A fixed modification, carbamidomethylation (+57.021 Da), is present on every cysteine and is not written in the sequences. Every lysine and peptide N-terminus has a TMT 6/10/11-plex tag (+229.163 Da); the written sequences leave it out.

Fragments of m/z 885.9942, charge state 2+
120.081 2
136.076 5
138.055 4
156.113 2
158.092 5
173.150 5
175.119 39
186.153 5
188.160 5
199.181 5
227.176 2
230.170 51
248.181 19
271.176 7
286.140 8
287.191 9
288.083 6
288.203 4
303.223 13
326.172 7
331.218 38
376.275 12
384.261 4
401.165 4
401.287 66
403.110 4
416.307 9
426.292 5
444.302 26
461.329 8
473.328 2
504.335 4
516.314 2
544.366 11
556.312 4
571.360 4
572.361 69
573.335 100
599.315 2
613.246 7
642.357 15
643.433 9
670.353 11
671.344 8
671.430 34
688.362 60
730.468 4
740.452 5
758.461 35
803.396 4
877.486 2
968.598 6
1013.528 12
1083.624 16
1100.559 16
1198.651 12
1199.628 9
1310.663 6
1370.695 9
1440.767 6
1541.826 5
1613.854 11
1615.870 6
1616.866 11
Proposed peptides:
  TLQVSPLDN[+0.9840]GDLIR	0.99
Modified residues: deamidation on N9; Molecular formula: C74[13C]4H132N19[15N]O26; Calculated monoisotopic mass: 1769.9726 Da; Share of listed intensity explained: 84%; Cleavages seen: 12 of 13; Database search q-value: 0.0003; From protein: Tyrosine-protein phosphatase non-receptor type 6 (PTPN6, P29350); Protein positions: 394-407; Species: Homo sapiens; Order taken from the database: P6-L7
Peak annotations: 158.092 [y1-NH3] | 175.119 [y1] | 199.181 [internal LI-CO] | 227.176 [internal LI] | 230.170 [intact tag] | 271.176 [y2-NH3] | 286.140 [internal GDL] | 288.083 [internal DN[+0.9840]G] | 288.203 [y2] | 303.223 [a1] | 326.172 [internal PLD] | 331.218 [b1] | 384.261 [y3-NH3] | 401.165 [internal LDN[+0.9840]G] | 401.287 [y3] | 403.110 [internal DN[+0.9840]GD] | 416.307 [a2] | 426.292 [b2-H2O] | 444.302 [b2] | 516.314 [y4] | 544.366 [a3] | 556.312 [y5-NH3] | 572.361 [b3] | 573.335 [y5] | 613.246 [internal PLDN[+0.9840]GD] | 643.433 [a4] | 670.353 [y6-H2O] | 671.430 [b4] | 688.362 [y6] | 730.468 [a5] | 740.452 [b5-H2O] | 758.461 [b5] | 803.396 [y7] | 877.486 [prec-NH3^2] | 968.598 [b7] | 1013.528 [y9] | 1083.624 [b8] | 1100.559 [y10] | 1198.651 [b9] | 1199.628 [y11] | 1310.663 [y12-NH3] | 1370.695 [b11] | 1440.767 [y13]

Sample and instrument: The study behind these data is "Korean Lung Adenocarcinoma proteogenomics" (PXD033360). Organism: Homo sapiens. Sample conditions: material: lung tissue; clinical group: never-smoker lung adenocarcinoma without EGFR or ALK alteration; extract: tryptic peptides, high-pH reversed-phase fraction, global proteome; fraction: 10. The enzyme used for digestion was trypsin. Note that the data were acquired on Q Exactive with HCD fragmentation.